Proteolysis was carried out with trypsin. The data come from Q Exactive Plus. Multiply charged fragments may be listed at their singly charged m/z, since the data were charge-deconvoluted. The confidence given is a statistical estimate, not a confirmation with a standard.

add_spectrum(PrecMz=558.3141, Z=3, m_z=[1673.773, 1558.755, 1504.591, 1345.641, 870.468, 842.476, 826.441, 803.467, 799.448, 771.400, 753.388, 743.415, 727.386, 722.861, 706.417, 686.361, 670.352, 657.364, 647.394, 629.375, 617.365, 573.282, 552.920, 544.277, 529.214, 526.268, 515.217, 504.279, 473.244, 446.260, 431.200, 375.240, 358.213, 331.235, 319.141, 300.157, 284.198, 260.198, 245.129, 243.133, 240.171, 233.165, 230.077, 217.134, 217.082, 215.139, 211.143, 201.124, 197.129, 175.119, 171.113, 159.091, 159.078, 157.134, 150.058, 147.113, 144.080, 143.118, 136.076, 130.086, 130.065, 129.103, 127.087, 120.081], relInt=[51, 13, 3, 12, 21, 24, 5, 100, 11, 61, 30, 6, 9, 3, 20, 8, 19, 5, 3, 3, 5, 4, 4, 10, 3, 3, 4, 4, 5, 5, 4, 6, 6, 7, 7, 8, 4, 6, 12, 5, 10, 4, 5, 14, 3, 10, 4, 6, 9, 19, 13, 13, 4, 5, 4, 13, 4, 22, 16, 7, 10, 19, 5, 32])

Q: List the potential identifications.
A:
1. AVLRDDTVPFLDALK - 99%

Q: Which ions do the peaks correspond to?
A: Imm-F (120.08); y1-H2O (129.10); y1-NH3 (130.09); a2 (143.12); y1 (147.11); b2 (171.11); int. VP (197.13); int. TV (201.12); int. DT (217.08); int. PF-CO (217.13); int. PF (245.13); y2 (260.20); b3 (284.20); int. LDA (300.16); y3 (331.24); int. PFL (358.21); y4 (446.26); int. PFLDA (544.28); int. PFLDAL (657.36); b6 (670.35); y12-H2O^2 (686.36); y6 (706.42); b7-H2O (753.39); b7 (771.40); y7 (803.47); a8 (842.48); b8 (870.47)

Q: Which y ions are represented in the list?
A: y1, y2, y3, y4, y6 and y7.

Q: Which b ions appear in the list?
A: b2, b3, b6, b7 and b8.

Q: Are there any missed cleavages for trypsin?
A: missed=1; after R4.